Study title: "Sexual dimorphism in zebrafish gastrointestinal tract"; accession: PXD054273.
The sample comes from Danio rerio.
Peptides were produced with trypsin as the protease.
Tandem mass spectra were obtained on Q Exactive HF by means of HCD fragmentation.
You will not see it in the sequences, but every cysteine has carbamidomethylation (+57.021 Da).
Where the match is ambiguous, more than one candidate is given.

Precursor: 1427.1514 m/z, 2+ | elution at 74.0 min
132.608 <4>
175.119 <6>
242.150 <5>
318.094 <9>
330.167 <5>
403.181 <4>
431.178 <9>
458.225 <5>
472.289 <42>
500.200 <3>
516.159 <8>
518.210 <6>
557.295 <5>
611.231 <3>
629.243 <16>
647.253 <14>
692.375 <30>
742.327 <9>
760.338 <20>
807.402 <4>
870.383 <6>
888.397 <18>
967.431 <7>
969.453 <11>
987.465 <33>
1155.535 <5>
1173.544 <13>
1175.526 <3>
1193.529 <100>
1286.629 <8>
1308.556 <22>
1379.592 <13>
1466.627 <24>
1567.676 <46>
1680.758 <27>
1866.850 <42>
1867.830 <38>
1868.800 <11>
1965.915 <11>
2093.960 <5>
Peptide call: DSDLSELQVWITSADPECDGYPSLR, 99%
Modified residues: only the fixed ones
Monoisotopic mass: 2852.2811 Da
Precursor error: +2.5 ppm
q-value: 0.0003
Protein match: Beta-hexosaminidase (hexb, A0A8M2BJ34)
Neutral mass: 2852.288 Da
Specificity: one end was not made by the enzyme
Order not shown by the fragments: D1-D3, P16-E17, G20-Y21, P22-L24
What each peak is:
mz,ion
1193.529,y10
1567.676,y14
472.289,y4
1866.850,y16
987.465,b9
692.375,y6
1680.758,y15
1466.627,y13
1308.556,y11
760.338,b7
888.397,b8
629.243,b6-H2O
647.253,b6
1379.592,y12
1173.544,b10
969.453,b9-H2O
1965.915,y17
742.327,b7-H2O
318.094,b3
431.178,b4
1286.629,b11
967.431,y8
870.383,b8-H2O
175.119,y1
518.210,b5
2093.960,y18
1155.535,b10-H2O
330.167,int LSE
242.150,int LQ
458.225,int SELQ
807.402,y7
403.181,a4
500.200,b5-H2O
1175.526,y10-H2O